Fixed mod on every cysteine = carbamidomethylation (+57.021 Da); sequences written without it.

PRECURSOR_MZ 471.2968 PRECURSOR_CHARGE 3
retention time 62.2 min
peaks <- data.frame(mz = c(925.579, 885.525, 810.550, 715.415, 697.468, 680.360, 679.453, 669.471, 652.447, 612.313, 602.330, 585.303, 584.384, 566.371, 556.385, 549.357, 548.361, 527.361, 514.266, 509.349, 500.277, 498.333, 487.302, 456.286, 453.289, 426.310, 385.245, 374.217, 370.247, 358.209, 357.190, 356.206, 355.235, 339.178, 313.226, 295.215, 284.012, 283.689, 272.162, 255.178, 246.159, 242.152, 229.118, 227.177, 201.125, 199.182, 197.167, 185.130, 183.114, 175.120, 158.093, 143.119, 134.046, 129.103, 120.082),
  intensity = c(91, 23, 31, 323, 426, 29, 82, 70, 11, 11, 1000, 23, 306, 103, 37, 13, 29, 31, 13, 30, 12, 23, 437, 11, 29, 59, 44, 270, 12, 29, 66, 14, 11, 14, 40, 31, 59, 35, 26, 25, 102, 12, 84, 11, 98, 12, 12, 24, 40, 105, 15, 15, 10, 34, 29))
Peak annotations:
y5: 602.330
y4: 487.302
b7: 697.468
y6: 715.415
b6: 584.384
y3: 374.217
y1: 175.120
b6-H2O: 566.371
y2: 246.159
internal LD-CO: 201.125
b9: 925.579
internal LD: 229.118
b7-H2O: 679.453
a7: 669.471
y3-NH3: 357.190
b4: 426.310
internal LLTG: 385.245
b3: 313.226
b2-NH3: 183.114
a6: 556.385
b6-H2O++: 283.689
b3-H2O: 295.215
b5: 527.361
b8: 810.550
b5-H2O: 509.349
y6++: 358.209
internal LTG: 272.162
b5-H2O++: 255.178
internal AL: 185.130
y5-NH3: 585.303
y8: 885.525
y1-NH3: 158.093
y3-H2O: 356.206
internal LQ: 242.152
internal LL-CO: 199.182
internal LL: 227.177
Call: KALLTGLLDLQAR
Conf.: 99%
Next best: none
Error: +9.0 ppm
Explained intensity: 92%
Backbone bonds with an ion: 10 of 12
Protein: 4-aminobutyrate aminotransferase, mitochondrial (ABAT, P80404)
Protein positions: 413-425
Taxon: Homo sapiens

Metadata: Species sampled: Homo sapiens. The technique used to fragment the peptides was HCD.